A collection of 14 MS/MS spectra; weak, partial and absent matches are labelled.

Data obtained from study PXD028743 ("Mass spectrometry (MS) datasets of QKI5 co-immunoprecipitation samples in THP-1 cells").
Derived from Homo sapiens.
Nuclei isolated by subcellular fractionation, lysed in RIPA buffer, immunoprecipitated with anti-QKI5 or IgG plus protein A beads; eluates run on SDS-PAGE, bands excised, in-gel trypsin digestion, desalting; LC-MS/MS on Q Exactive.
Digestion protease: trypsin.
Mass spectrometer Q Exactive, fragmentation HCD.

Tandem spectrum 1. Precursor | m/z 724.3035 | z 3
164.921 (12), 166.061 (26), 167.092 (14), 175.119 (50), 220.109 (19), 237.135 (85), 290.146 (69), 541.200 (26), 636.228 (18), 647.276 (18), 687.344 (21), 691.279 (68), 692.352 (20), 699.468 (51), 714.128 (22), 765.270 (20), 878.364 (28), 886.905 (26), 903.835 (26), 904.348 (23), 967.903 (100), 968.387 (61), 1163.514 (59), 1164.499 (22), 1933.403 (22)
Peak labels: {"175.119": "y1", "237.135": "b2", "290.146": "y2", "647.276": "b10++", "765.270": "y6", "878.364": "y7", "903.835": "y14++", "967.903": "y15++", "1163.514": "y10"}
Best match: VHKEC(+57.02)C(+57.02)H(+57.02)GDLLEC(+57.02)ADDR
Assignment confidence: very low
Next best: VHKE(+57.02)C(+57.02)C(+57.02)HGDLLEC(+57.02)ADDR [very low]

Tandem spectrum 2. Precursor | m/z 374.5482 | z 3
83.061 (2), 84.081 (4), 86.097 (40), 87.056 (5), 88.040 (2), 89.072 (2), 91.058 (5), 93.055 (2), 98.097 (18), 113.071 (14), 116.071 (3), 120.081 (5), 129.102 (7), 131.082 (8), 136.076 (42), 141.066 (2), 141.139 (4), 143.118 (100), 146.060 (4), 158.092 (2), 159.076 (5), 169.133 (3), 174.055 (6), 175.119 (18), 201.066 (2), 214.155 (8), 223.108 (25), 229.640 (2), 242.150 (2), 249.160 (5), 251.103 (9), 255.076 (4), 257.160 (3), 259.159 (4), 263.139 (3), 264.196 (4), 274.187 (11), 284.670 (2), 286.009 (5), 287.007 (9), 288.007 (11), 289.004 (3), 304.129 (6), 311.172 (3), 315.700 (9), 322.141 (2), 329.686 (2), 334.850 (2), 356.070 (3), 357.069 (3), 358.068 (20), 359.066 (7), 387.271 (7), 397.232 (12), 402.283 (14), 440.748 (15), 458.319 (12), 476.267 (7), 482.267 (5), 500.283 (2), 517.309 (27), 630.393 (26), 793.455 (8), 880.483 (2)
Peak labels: {"84.081": "imm K-NH3", "86.097": "imm L/I", "88.040": "imm D", "131.082": "internal-AS-CO", "136.076": "imm Y", "141.066": "internal-AS-H2O", "143.118": "a1", "158.092": "y1-NH3", "159.076": "internal-AS", "175.119": "y1", "214.155": "a2", "223.108": "internal-SY-CO", "242.150": "b2", "251.103": "internal-SY", "257.160": "y2-NH3", "259.159": "y4++", "274.187": "y2", "304.129": "internal-ASY-H2O", "311.172": "b3-H2O", "315.700": "y5++", "322.141": "internal-ASY", "397.232": "y6++", "402.283": "y3", "440.748": "y7++", "476.267": "y8++", "500.283": "y4-NH3", "517.309": "y4", "630.393": "y5", "793.455": "y6", "880.483": "y7"}
Best match: (+57.02)-LASYLDKVR
Assignment confidence: high
Next best: none close
Modified residues: carbamidomethylation on the N-terminus

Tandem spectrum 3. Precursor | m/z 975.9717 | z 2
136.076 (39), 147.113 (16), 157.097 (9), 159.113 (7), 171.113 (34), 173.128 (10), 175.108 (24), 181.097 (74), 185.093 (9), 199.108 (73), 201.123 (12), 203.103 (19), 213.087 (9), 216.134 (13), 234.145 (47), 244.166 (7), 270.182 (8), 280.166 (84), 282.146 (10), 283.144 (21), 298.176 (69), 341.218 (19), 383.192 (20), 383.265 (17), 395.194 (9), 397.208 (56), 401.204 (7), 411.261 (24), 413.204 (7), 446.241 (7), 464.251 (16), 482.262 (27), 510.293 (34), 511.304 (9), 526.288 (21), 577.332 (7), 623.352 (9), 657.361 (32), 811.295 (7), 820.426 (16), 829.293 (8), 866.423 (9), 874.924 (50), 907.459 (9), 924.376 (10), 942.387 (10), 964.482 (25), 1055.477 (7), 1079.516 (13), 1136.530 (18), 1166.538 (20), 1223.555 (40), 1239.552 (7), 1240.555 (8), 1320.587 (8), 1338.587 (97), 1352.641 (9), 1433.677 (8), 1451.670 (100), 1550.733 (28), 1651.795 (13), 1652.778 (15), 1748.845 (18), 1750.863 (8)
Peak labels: none
Best match: none found

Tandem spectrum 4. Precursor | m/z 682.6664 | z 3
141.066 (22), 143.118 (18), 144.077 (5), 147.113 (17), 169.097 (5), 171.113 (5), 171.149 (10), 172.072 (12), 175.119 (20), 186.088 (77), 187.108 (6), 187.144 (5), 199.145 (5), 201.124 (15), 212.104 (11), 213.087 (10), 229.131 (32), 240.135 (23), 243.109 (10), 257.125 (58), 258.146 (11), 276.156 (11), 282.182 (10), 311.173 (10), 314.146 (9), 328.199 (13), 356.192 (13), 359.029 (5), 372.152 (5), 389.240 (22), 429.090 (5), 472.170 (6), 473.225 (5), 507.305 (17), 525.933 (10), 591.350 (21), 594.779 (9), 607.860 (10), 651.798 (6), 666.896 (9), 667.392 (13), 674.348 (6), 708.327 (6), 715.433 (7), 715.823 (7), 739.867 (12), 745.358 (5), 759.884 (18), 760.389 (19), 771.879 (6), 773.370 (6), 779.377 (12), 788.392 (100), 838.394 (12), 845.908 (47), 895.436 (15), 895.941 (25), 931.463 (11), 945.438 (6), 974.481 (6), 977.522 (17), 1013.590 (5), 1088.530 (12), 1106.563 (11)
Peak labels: {"143.118": "internal-AV-CO", "147.113": "y1", "171.113": "internal-AV", "186.088": "b3", "213.087": "internal-DP", "229.131": "a4", "257.125": "b4", "258.146": "y2-H2O", "276.156": "y2", "328.199": "a5", "356.192": "b5", "389.240": "y3", "739.867": "y13++", "788.392": "y14++", "845.908": "y15++", "895.436": "y16++", "895.941": "y16++ M+1", "977.522": "y8", "1106.563": "y9"}
Best match: GGAAVDPDSGLEH(+57.02)SAHVLEK
Assignment confidence: very low
Next best: GGAAVDPDSGLEHSAH(+57.02)VLEK [very low]

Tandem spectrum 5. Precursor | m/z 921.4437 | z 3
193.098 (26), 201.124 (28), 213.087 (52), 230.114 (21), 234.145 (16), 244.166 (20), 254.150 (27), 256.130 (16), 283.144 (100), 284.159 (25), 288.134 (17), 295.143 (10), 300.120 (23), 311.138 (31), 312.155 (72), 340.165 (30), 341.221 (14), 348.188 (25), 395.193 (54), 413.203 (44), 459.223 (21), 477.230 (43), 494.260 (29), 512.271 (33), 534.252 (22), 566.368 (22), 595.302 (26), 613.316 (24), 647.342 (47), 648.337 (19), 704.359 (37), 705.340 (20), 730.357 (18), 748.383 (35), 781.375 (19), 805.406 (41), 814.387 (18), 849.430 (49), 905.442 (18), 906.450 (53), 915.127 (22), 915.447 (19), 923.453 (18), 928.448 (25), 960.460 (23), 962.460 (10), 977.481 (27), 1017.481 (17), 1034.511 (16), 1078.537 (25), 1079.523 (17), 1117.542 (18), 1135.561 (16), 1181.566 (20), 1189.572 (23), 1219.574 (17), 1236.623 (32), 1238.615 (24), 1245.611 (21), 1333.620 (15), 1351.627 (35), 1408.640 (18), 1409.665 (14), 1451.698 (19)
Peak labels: {"648.337": "y5", "805.406": "y15-H2O++", "814.387": "b16++", "906.450": "y17-H2O++", "915.447": "y17++", "1117.542": "y20++"}
Best match: AAPSKAC(+57.02)MLTTATAHDGDVNVISWSR picked at isotope +3
Assignment confidence: very low
Next best: AAPSKAC(+57.02)MLTTATAHDGDVN(+0.98)VISWSR picked at isotope +2 [very low]

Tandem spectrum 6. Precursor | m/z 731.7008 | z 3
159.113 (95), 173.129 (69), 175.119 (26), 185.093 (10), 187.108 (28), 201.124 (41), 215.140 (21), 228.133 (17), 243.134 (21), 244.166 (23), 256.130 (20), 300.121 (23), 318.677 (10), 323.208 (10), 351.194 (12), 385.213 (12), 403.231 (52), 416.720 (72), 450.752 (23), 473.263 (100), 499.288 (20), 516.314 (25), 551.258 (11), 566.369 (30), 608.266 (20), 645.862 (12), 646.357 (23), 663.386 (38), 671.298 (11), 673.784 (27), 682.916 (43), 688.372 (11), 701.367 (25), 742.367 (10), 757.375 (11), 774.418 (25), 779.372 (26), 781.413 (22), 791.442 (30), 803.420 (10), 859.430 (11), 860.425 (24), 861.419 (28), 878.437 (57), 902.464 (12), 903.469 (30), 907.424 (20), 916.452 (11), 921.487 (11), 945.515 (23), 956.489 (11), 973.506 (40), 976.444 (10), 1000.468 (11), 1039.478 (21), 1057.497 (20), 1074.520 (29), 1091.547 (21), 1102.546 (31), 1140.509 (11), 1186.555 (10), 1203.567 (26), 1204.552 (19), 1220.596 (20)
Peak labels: none
Best match: no reliable match

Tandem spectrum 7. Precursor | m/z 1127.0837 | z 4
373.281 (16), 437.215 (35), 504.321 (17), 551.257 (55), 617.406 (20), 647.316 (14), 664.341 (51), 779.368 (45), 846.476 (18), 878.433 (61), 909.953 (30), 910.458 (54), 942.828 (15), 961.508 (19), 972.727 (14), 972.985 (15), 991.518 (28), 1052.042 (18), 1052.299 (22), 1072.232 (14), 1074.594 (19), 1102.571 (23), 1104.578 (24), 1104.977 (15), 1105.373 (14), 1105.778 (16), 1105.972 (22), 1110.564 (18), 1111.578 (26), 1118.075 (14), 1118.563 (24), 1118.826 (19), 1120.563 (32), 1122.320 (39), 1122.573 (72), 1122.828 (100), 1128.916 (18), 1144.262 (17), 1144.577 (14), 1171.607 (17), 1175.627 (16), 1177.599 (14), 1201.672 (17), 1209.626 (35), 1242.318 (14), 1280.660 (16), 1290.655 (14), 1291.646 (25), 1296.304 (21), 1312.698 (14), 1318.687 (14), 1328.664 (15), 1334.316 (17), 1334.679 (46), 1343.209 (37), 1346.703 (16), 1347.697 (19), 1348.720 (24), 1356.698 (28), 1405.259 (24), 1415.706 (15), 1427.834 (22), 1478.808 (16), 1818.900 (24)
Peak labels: none
Best match: unknown

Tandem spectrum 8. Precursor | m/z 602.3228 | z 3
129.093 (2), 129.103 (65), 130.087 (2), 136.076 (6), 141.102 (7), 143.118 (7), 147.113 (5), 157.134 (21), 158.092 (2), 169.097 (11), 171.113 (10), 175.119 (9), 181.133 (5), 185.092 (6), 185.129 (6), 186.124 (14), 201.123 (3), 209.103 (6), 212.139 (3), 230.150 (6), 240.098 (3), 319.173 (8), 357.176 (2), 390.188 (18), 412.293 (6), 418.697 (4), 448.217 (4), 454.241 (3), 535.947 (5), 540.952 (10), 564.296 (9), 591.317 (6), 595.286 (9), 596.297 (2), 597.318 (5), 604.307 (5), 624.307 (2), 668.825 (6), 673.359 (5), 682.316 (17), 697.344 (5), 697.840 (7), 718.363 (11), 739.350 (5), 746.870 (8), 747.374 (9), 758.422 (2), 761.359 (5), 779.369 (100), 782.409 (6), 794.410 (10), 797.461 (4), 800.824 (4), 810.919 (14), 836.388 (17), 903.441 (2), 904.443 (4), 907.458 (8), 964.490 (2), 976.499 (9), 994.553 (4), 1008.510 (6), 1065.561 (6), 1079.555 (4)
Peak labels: {"157.134": "a2", "158.092": "y1-NH3", "175.119": "y1", "185.092": "internal-PS", "185.129": "b2", "212.139": "internal-TK-H2O", "230.150": "internal-TK", "319.173": "y3", "390.188": "y7++", "412.293": "b4", "448.217": "y4", "454.241": "y8++", "540.952": "y14+++", "595.286": "y5", "604.307": "y11++", "682.316": "y6", "697.344": "y12++", "697.840": "y12++ M+1", "746.870": "y13++", "747.374": "y13++ M+1", "761.359": "y7-H2O", "779.369": "y7", "797.461": "b7", "810.919": "y14++", "907.458": "y8", "1008.510": "y9", "1079.555": "y10"}
Best match: AIKVE(+57.02)QATKPSFESGR
Assignment confidence: moderate
Next best: AIK(+57.02)VEQATKPSFESGR [very low]

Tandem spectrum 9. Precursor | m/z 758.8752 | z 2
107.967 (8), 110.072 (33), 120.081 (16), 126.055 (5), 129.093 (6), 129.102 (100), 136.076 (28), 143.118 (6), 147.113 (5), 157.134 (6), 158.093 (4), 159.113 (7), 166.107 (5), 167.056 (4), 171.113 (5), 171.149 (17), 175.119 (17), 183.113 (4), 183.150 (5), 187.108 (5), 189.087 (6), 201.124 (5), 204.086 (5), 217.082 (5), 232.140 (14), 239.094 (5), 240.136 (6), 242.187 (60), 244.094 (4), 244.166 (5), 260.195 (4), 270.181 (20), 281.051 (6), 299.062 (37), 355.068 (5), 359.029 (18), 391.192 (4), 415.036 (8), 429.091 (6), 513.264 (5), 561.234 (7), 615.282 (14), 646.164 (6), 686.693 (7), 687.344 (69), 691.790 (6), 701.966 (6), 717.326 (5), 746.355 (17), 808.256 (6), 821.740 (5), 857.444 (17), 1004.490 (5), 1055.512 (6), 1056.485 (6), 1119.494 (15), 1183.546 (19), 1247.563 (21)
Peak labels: {"129.102": "a1", "143.118": "internal-GL-CO", "158.093": "y1-NH3", "171.113": "internal-GL", "175.119": "y1", "232.140": "y2", "242.187": "a2", "244.094": "internal-QD", "270.181": "b2", "513.264": "b4", "615.282": "y12-H2O++", "687.344": "y7", "717.326": "b6", "857.444": "y9", "1004.490": "y10", "1055.512": "y11-CH4SO", "1119.494": "y11", "1247.563": "y12"}
Best match: (+57.02)-VLQDM(+15.99)GLPTGAEGR
Assignment confidence: moderate
Next best: none close

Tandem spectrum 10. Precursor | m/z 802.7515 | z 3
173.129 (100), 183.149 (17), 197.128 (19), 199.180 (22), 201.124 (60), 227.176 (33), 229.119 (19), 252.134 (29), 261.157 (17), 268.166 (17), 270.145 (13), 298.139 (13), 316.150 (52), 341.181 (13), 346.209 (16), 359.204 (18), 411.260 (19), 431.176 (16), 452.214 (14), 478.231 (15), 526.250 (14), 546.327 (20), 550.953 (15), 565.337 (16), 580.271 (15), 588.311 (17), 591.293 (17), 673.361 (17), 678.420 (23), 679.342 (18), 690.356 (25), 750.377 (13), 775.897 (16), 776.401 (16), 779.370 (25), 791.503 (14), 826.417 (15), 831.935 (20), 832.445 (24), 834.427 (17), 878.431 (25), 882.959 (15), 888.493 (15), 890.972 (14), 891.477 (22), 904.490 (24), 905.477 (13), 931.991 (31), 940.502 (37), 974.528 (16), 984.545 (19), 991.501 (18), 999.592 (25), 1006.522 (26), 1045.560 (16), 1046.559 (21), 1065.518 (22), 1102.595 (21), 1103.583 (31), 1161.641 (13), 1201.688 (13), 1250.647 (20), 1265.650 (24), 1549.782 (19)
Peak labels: {"173.129": "a2", "201.124": "b2", "298.139": "b3-H2O", "316.150": "b3", "346.209": "y3", "431.176": "internal-DLDS", "526.250": "b5-H2O", "831.935": "y14++", "888.493": "y15++", "931.991": "y16++", "1065.518": "y9", "1103.583": "y19++", "1250.647": "y10", "1549.782": "y13"}
Best match: SLDLDSIIAEVK(+57.02)AQYEDIAQK
Assignment confidence: very low
Next best: none close

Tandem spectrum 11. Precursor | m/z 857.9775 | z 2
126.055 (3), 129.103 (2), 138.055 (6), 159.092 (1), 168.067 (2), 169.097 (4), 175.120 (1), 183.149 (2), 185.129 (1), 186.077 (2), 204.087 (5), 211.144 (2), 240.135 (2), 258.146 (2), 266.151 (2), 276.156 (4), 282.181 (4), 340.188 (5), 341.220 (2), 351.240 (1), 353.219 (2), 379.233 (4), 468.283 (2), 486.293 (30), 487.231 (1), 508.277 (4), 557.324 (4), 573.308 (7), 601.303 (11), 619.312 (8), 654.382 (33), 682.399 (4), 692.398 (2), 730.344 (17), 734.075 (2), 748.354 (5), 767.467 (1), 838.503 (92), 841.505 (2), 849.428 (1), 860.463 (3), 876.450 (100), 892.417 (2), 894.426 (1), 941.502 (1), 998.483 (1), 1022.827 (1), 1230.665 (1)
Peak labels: none
Best match: no peptide assigned

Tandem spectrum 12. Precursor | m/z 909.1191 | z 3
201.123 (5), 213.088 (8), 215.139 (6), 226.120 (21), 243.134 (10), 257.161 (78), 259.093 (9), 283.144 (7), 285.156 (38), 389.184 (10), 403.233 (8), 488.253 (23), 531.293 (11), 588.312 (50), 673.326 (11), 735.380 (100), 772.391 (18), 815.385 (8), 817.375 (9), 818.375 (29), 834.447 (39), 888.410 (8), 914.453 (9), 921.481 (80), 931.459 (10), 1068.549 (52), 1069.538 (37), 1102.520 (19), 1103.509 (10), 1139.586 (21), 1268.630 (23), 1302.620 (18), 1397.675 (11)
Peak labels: {"215.139": "internal-EL-CO", "226.120": "internal-PQ", "243.134": "internal-EL", "257.161": "a2", "259.093": "internal-EE", "285.156": "b2", "389.184": "internal-PQY", "403.233": "y3", "488.253": "internal-PQYV", "531.293": "y4", "588.312": "y5", "673.326": "b5", "735.380": "y6", "834.447": "y7", "921.481": "y8", "1068.549": "y9", "1102.520": "b9", "1139.586": "y10", "1268.630": "y11", "1397.675": "y12"}
Best match: (+57.02)-NLPQYVSNELLEEAFSVFGQVER
Assignment confidence: moderate
Next best: none close

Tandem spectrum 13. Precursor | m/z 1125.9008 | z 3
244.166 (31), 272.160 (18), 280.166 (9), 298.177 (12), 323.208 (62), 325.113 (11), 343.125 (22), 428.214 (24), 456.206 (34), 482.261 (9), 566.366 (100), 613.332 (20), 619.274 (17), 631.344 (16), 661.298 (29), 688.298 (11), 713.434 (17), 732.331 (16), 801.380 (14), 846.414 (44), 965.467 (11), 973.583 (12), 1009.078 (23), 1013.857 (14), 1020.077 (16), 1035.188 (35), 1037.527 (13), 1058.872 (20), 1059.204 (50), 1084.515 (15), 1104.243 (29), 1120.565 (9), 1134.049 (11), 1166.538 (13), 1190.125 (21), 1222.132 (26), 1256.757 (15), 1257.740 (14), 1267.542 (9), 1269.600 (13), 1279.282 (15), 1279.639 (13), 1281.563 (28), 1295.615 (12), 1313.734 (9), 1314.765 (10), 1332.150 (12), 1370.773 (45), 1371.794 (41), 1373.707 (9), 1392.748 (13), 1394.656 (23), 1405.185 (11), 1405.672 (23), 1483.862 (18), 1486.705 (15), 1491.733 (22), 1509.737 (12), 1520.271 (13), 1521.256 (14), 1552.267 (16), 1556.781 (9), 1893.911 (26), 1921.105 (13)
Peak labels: none
Best match: no peptide assigned

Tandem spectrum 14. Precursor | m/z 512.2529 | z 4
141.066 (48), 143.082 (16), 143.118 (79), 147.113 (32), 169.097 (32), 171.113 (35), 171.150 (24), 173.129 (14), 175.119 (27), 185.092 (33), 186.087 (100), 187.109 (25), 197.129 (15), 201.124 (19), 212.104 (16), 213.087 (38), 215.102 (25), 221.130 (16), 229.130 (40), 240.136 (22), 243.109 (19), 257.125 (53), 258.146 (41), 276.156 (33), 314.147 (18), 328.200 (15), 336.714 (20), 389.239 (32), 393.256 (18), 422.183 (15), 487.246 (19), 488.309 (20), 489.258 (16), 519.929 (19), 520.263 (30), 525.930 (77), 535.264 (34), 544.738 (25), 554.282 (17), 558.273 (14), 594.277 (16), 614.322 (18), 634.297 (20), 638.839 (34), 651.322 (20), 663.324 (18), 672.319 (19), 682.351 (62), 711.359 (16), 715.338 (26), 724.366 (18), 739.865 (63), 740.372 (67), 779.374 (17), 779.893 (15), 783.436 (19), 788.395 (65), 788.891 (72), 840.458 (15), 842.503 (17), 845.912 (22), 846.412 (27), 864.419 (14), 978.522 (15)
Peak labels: {"147.113": "y1", "186.087": "b3", "229.130": "a4", "257.125": "b4", "258.146": "y2-H2O", "276.156": "y2", "389.239": "y3", "488.309": "y4", "489.258": "y8++", "525.930": "y14+++", "638.839": "y11++", "682.351": "y12++", "739.865": "y13++", "740.372": "y13++ M+1", "783.436": "y7", "788.395": "y14++", "788.891": "y14++ M+1", "845.912": "y15++", "846.412": "y15++ M+1"}
Best match: GGAAVDPDSGLEH(+57.02)SAHVLEK
Assignment confidence: very low
Next best: GGAAVDPDSGLEHSAH(+57.02)VLEK [very low]